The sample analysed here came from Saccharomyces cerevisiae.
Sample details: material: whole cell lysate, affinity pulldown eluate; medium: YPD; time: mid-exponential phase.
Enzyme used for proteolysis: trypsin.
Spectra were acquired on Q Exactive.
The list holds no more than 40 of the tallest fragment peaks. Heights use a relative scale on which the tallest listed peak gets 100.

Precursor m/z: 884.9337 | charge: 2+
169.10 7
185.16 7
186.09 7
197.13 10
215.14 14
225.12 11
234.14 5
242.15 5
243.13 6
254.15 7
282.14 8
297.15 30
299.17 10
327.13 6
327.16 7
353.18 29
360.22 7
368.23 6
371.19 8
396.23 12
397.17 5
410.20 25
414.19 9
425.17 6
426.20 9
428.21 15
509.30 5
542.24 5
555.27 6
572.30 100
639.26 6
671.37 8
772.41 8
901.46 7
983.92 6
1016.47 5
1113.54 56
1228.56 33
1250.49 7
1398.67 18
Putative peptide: ELQGIDPDETVPDNVK (99%)
Monoisotopic mass: 1767.8527 Da
Bonds covered: 10 of 15
Taxon: Saccharomyces cerevisiae
Measured neutral mass: 1767.853 Da
Order not shown by the fragments: E1-L2, P7-D8, P12-D13, N14-K16
Marked peaks: 572.30 is y5, 1113.54 is y10, 1228.56 is y11, 353.18 is b3-18, 410.20 is b4-18, 1398.67 is y13, 428.21 is b4, 215.14 is a2, 225.12 is b2-18, 197.13 is internal-VP, 299.17 is internal-LQG, 414.19 is internal-QGID, 426.20 is internal-VPDN, 671.37 is y6, 772.41 is y7, 371.19 is b3, 186.09 is internal-QG, 901.46 is y8, 360.22 is y3, 327.13 is internal-PDN, 555.27 is y5-17, 243.13 is b2, 242.15 is internal-LQ, 542.24 is internal-PDETV